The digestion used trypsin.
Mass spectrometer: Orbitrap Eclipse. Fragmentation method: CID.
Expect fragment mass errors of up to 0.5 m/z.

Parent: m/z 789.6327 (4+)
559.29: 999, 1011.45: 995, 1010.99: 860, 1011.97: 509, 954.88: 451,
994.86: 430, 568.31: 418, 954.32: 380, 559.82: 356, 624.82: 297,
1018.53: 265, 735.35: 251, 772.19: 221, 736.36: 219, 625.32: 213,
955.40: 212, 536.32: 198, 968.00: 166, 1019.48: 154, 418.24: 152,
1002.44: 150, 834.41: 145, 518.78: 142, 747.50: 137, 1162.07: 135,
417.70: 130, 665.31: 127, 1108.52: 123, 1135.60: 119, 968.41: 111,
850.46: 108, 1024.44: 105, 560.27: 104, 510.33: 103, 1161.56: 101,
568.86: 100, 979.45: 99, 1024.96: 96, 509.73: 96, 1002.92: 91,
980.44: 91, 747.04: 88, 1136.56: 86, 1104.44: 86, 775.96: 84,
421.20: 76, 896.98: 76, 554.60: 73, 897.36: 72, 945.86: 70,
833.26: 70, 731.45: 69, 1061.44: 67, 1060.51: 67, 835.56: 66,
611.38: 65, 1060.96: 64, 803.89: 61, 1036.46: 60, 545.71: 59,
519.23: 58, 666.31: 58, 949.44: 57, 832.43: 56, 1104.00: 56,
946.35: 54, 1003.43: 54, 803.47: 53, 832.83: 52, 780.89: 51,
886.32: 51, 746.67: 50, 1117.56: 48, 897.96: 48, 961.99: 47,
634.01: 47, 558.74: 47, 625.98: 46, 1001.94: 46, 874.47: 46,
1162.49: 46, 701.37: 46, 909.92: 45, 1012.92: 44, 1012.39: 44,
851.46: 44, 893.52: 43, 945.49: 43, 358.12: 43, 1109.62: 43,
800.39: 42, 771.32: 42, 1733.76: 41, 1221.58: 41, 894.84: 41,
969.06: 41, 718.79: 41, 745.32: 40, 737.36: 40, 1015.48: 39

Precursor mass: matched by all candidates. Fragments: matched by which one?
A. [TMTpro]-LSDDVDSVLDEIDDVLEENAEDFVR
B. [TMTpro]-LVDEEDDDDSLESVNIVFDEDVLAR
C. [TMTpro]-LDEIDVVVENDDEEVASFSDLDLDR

A, i.e. [TMTpro]-LSDDVDSVLDEIDDVLEENAEDFVR. Series b and y, matched ions: 25 for A, 3 for B and 5 for C.

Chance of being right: 99%
Fragment matches: [(1011.45, "y17++"), (954.88, "y16++"), (568.31, "b8++"), (624.82, "b9++"), (1018.53, "b7-H2O"), (735.35, "b4"), (736.36, "y6"), (536.32, "y4"), (968.00, "b15++"), (1019.48, "b7-H2O isotope"), (418.24, "b1"), (1002.44, "y17-NH3++ or y17-H2O++"), (834.41, "b5"), (518.78, "b7++"), (417.70, "b5++"), (665.31, "y5"), (1108.52, "y9"), (1135.60, "b8"), (850.46, "y7"), (1024.44, "b16++"), (1161.56, "y20++"), (979.45, "y8"), (747.04, "b11++"), (1136.56, "b8 isotope"), (1104.44, "y19++"), (775.96, "y13++"), (421.20, "y3"), (896.98, "y15++"), (1060.51, "y18++"), (835.56, "b5 isotope"), (611.38, "y10++"), (1036.46, "b7"), (519.23, "y4-NH3"), (666.31, "y5 isotope"), (949.44, "b6"), (803.47, "b12++"), (1117.56, "b8-H2O"), (851.46, "y7 isotope"), (1109.62, "y9 isotope"), (1221.58, "y10"), (737.36, "y6 isotope"), (1015.48, "b16-H2O++")]